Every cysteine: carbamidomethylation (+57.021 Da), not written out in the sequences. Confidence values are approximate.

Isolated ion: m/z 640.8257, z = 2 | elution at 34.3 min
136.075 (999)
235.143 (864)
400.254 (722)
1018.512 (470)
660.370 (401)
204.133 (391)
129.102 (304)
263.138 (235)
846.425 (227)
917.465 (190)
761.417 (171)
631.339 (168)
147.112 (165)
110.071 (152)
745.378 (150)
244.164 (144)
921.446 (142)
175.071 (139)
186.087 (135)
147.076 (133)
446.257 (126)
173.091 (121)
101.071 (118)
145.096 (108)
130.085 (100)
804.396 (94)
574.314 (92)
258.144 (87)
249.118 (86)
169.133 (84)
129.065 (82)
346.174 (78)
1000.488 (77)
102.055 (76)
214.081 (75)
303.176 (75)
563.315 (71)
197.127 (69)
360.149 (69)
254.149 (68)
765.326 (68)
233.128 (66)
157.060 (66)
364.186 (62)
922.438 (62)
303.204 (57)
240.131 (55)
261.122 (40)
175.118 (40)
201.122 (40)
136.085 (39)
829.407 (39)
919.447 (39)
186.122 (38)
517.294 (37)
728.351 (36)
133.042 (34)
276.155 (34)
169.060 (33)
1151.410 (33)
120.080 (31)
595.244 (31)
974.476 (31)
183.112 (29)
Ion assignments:
- y1, 147.112
- y2, 276.155
- y4, 446.257
- y5, 517.294
- y6, 574.314
- y7, 631.339
- y8, 745.378
- y9, 846.425
- y10, 917.465
- y11, 1018.512
- b2, 263.138
- b3, 364.186
- y1-H2O, 129.102
- y1-NH3, 130.085
- y2-H2O, 258.144
- y8-NH3, 728.351
- y9-NH3, 829.407
- y11-H2O, 1000.488
- b3-H2O, 346.174
- a2, 235.143
- int(GA-CO), 101.071
- int(GA), 129.065
- int(TA-CO), 145.096
- int(TA), 173.091
- int(VT-H2O), 183.112
- int(GGA), 186.087
- int(VT), 201.122
- immonium E, 102.055
- immonium Y, 136.075
Peptide call: YVTATNGGAGIEK
Chance of being right: 0.99
Modifications: none
Calculated mass: 1279.6408 Da
Protein match: SWAP70 (MEDL_50662, A0A8S3U3N0)
Protein positions: 705-717
Species: Mytilus edulis
Measured neutral mass: 1279.637 Da
Residues whose order the peaks leave open: Y1-V2, G10-I11

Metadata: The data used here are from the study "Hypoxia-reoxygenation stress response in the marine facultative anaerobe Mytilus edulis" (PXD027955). The material is from Mytilus edulis. Sample conditions: material: digestive gland mitochondria; extract: phosphoprotein enrichment; treatment: hypoxia-reoxygenation (10 min anoxia, 15 min reoxygenation). Protein digestion was performed with trypsin. MS used: Q Exactive.